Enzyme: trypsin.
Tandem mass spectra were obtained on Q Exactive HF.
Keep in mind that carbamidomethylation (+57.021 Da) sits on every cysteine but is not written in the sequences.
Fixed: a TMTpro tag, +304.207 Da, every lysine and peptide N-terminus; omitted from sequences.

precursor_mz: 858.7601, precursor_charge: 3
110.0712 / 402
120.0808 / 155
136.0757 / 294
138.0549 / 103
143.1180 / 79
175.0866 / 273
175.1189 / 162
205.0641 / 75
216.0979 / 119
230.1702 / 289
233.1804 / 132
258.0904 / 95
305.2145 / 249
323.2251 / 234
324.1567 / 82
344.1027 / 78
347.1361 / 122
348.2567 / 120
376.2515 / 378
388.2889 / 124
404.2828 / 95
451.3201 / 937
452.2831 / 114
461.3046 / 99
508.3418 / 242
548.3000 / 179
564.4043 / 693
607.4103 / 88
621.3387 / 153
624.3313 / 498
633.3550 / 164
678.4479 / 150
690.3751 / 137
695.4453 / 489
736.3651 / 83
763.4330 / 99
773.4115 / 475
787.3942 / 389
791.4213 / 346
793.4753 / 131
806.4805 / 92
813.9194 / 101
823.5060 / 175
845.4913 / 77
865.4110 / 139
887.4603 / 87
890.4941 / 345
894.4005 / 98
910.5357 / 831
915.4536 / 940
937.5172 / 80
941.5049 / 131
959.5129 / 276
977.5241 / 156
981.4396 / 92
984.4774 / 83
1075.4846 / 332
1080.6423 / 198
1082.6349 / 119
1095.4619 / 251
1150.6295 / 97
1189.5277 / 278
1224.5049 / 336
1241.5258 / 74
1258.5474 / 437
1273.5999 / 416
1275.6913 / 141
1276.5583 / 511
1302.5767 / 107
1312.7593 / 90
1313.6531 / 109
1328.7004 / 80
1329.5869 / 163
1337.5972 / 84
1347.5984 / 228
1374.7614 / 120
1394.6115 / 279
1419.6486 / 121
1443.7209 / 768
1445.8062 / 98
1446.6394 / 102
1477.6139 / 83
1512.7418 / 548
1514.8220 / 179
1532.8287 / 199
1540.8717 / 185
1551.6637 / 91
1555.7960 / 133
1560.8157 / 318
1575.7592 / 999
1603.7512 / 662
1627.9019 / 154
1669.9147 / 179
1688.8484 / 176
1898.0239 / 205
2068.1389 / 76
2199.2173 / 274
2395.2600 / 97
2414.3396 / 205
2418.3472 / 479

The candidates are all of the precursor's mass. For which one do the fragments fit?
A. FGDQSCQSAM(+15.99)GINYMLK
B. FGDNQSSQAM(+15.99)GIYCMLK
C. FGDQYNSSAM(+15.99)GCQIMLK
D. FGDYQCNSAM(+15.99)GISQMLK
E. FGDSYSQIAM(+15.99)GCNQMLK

The answer is D. Counting the matched b and y ions gives 5 for A, 5 for B, 6 for C, 15 for D and 6 for E.

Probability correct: 99%
Peak labels: 120.0808: imm. F, 136.0757: imm. Y, 305.2145: cleaved tag, 347.1361: int(SQM), 451.3201: y1, 452.2831: b1, 564.4043: y2, 624.3313: b3, 695.4453: y3, 787.3942: b4, 806.4805: y4-NH3, 823.5060: y4, 887.4603: a5, 910.5357: y5, 915.4536: b5, 1075.4846: b6, 1080.6423: y7, 1189.5277: b7, 1258.5474: b8-H2O, 1276.5583: b8, 1329.5869: b9-H2O, 1347.5984: b9, 1477.6139: b10-NH3, 1551.6637: b11